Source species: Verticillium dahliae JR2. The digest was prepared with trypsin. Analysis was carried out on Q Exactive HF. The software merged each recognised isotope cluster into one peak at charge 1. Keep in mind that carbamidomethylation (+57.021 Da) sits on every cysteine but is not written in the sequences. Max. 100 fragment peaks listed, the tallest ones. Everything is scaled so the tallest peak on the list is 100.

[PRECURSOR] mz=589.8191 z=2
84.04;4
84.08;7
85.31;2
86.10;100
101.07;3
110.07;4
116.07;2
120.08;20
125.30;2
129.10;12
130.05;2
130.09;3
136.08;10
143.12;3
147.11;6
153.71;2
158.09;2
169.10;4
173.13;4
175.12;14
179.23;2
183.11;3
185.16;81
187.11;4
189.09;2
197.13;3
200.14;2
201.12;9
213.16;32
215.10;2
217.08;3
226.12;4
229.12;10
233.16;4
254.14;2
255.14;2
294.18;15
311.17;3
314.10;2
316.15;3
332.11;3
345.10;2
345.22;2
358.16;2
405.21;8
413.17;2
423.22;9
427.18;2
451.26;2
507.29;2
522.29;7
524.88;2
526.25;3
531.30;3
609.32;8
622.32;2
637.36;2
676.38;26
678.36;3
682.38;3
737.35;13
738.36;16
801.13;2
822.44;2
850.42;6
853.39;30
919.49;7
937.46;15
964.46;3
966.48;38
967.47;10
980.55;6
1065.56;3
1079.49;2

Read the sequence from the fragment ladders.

Precursor (2+) at m/z 589.8191: neutral mass 1177.624 Da.

y series, C-terminal end first, starting from the mass of water plus a proton (19.018):
y1 147.11: +128.09 = K
y2 294.18: +147.07 = F
y3 423.22: +129.04 = E
y4 522.29: +99.07 = V
y5 609.32: +87.03 = S
y6 738.36: +129.04 = E
y7 853.39: +115.03 = D
y8 966.48: +113.09 = L/I
y9 1065.56: +99.08 = V
MH+ - last y ion: 113.07 = L/I

The peptide matched here is LVIDESVEFK; its mass is calculated as 1177.623 Da. These steps cannot tell L from I.

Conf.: 99%
Matched peaks: 84.04 (Imm-E-H2O), 84.08 (Imm-K-NH3), 86.10 (Imm-L/I), 120.08 (Imm-F), 129.10 (y1-H2O), 130.09 (y1-NH3), 147.11 (y1), 169.10 (internal SV-H2O), 185.16 (a2), 187.11 (internal SV), 189.09 (internal ES-CO), 201.12 (internal ID-CO), 213.16 (b2), 217.08 (internal ES), 229.12 (internal ID), 294.18 (y2), 314.10 (internal DES-H2O), 316.15 (internal ESV), 332.11 (internal DES), 358.16 (internal IDE), 405.21 (y3-H2O), 423.22 (y3), 522.29 (y4), 609.32 (y5), 738.36 (y6), 853.39 (y7), 966.48 (y8), 1065.56 (y9)